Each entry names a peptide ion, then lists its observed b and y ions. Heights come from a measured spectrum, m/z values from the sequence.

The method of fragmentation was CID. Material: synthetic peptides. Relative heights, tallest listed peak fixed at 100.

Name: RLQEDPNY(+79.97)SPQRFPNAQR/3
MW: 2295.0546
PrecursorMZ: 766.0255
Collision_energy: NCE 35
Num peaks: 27
270.19 1 b2
398.25 1 b3
444.74 2 y7++
527.29 4 b4
548.73 3 b8++
557.30 6 y9++
585.31 7 y5
592.24 1 b9++
600.82 7 y10++
642.32 61 b5
722.33 2 y11++
732.38 7 y6
739.37 26 b6
779.35 14 y12++
782.85 3 b12++
827.88 100 y13++
853.42 3 b7
856.38 3 b13++
885.39 4 y14++
949.91 1 y15++
961.93 2 b15++
997.45 2 b16++
1061.48 6 b17++
1070.48 4 y17++
1096.45 4 b8
1113.59 2 y9
1183.48 2 b9

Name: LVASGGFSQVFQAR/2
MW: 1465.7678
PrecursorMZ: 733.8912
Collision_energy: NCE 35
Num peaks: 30
213.16 4 b2
246.16 10 y2
284.20 6 b3
371.23 5 b4
374.21 27 y3
418.22 2 y7++
428.25 5 b5
485.27 6 b6
491.76 3 y8++
520.27 3 y9++
521.28 72 y4
548.78 4 y10++
592.30 24 y11++
620.35 39 y5
627.81 100 y12++
632.34 19 b7
677.35 13 y13++
719.37 20 b8
748.41 25 y6
835.44 79 y7
847.43 13 b9
946.50 39 b10
982.51 22 y8
1039.53 34 y9
1093.57 18 b11
1096.55 37 y10
1183.59 32 y11
1221.63 17 b12
1254.62 30 y12
1292.66 10 b13

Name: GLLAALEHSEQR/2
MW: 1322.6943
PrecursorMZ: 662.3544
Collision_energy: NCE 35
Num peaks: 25
284.20 15 b3
303.18 41 y2
355.23 11 b4
393.18 2 y6++
426.27 25 b5
432.22 10 y3
449.72 8 y7++
485.24 20 y8++
511.27 15 b10++
519.25 54 y4
520.76 54 y9++
539.36 14 b6
577.30 62 y10++
633.84 8 y11++
656.31 64 y5
668.40 4 b7
785.35 100 y6
805.46 29 b8
892.49 10 b9
898.44 79 y7
969.47 63 y8
1021.53 29 b10
1040.51 34 y9
1149.59 8 b11
1153.60 5 y10

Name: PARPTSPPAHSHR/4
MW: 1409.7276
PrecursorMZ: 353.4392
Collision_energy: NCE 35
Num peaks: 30
156.59 2 y2++
175.12 13 y1
200.11 3 y3++
262.15 8 b5++
267.81 4 y7+++
268.64 12 y4++
296.82 7 y8+++
305.67 14 b6++
312.18 5 y2
325.20 2 b3
338.18 30 b10+++
354.20 2 b7++
362.85 2 y10+++
367.19 4 b11+++
399.21 32 y3
401.21 14 y7++
402.72 14 b8++
412.88 8 b12+++
414.89 8 y11+++
422.25 2 b4
438.24 100 b9++
444.73 2 y8++
495.25 1 y9++
506.77 4 b10++
523.30 1 b5
536.27 4 y4
550.29 1 b11++
607.31 1 y5
610.33 6 b6
704.36 1 y6

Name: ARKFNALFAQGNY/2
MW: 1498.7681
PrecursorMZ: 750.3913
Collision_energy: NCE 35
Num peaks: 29
228.15 2 b2
296.12 3 y2
353.15 7 y3
356.24 5 b3
401.24 3 b7++
474.77 6 b8++
481.20 15 y4
503.31 7 b4
510.29 7 b9++
552.24 24 y5
574.32 25 b10++
602.83 9 b11++
617.35 16 b5
636.82 4 y11++
659.85 100 b12++
688.39 32 b6
699.31 28 y6
714.87 9 y12++
801.47 70 b7
812.39 6 y7
883.43 3 y8
948.54 91 b8
997.47 4 y9
1019.58 58 b9
1144.54 1 y10
1147.64 30 b10
1204.66 9 b11
1272.64 5 y11
1318.70 1 b12

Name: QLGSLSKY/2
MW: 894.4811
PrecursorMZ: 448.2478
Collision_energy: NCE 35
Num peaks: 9
182.08 78 y1
242.15 22 b2
310.18 22 y2
357.71 11 b7++
384.22 22 y7++
397.21 100 y3
510.29 56 y4
654.35 67 y6
714.41 67 b7

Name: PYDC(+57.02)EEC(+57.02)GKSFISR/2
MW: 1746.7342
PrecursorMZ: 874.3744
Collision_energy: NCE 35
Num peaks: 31
261.12 4 b2
262.15 14 y2
375.24 8 y3
376.15 23 b3
522.30 32 y4
536.18 10 b4
542.27 8 y9++
570.21 3 b9++
606.79 1 y10++
609.34 100 y5
613.73 1 b10++
665.22 17 b5
687.26 57 b11++
737.43 18 y6
743.80 16 b12++
744.32 58 y12++
787.32 14 b13++
794.45 74 y7
825.85 61 y13++
954.48 82 y8
1011.32 3 b8
1083.53 65 y9
1139.41 21 b9
1212.57 21 y10
1226.45 8 b10
1372.60 18 y11
1373.51 19 b11
1486.60 22 b12
1487.63 29 y12
1573.63 12 b13
1650.69 1 y13

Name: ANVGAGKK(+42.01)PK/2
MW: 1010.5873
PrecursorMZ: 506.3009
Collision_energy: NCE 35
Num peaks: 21
147.11 2 y1
186.09 30 b2
244.17 24 y2
285.16 13 b3
300.20 2 y5++
335.72 3 y6++
342.18 6 b4
364.23 25 y7++
384.72 6 b8++
414.27 100 y3
433.25 5 b9++
470.24 16 b6
470.78 8 y9++
542.37 7 y4
598.33 6 b7
599.39 39 y5
670.42 18 y6
727.45 72 y7
768.44 34 b8
826.51 14 y8
865.49 3 b9

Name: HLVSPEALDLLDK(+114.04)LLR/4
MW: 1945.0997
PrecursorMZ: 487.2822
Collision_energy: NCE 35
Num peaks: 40
175.12 4 y1
201.15 2 y3++
219.13 2 b4++
251.15 5 b2
253.49 18 y5+++
267.66 10 b5++
288.20 10 y2
322.22 5 y4++
332.18 23 b6++
350.22 6 b3
367.70 21 b7++
379.73 11 y5++
401.29 8 y3
404.92 12 y9+++
424.24 12 b8++
428.59 30 y10+++
436.27 7 y6++
437.25 51 b4
471.61 3 y11+++
492.81 5 y7++
503.96 60 y12+++
515.95 3 b13+++
532.97 2 y13+++
534.30 1 b5
538.29 6 b10++
550.33 37 y8++
553.64 1 b14+++
594.83 6 b11++
606.87 78 y9++
642.39 85 y10++
643.42 100 y4
652.35 2 b12++
663.35 26 b6
706.91 14 y11++
734.38 14 b7
755.44 3 y12++
758.45 4 y5
773.42 5 b13++
871.54 1 y6
962.49 1 b9